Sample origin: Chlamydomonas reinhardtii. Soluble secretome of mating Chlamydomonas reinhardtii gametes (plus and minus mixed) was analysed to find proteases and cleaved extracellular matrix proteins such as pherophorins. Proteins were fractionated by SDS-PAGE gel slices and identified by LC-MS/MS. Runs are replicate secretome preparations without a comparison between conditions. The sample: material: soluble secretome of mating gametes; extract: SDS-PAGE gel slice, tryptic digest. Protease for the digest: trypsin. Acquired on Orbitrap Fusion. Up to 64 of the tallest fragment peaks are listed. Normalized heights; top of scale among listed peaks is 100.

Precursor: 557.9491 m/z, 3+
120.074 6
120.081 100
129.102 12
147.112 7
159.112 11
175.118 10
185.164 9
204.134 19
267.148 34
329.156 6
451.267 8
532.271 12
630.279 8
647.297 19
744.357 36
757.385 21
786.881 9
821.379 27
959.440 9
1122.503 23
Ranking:
#1 VSLLHYNTPDEVER | 0.99
Mods: none
Theoretical neutral mass: 1670.8264 Da
Precursor error: -0.6 ppm
Bond coverage: 8 of 13
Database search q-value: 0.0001
Protein's organism: Chlamydomonas reinhardtii
Measured neutral mass: 1670.825 Da
Residues whose order the peaks leave open: S2-L4, N7-T8, E11-E13
Peak identities:
- 175.118: y1
- 532.271: y4
- 647.297: y5
- 744.357: y6
- 959.440: y8
- 1122.503: y9
- 630.279: y10²⁺
- 786.881: y13²⁺
- 159.112: a2
- 451.267: int(SLLH)